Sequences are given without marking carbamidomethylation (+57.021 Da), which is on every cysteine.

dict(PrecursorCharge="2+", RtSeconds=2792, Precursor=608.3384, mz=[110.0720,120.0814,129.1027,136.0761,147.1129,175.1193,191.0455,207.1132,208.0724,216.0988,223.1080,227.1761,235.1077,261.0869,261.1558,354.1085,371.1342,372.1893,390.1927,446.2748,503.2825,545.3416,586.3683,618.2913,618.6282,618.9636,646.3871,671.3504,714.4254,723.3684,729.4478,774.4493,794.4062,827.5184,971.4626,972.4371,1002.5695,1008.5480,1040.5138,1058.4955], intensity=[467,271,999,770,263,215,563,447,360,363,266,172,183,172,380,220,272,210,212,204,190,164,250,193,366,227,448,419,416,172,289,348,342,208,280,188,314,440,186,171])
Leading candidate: ASETLQAIINR [60%]; or SAIINDVIENK [30%]
Peak assignments, assuming the first: y1 = 175.1193, y5 = 586.3683, y6 = 714.4254, y7 = 827.5184

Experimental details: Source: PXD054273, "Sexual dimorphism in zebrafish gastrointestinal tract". The biological material was derived from Danio rerio. Conditions of this sample: material: gastrointestinal tract. Peptides were produced with trypsin as the protease. Acquisition: HCD on Q Exactive HF.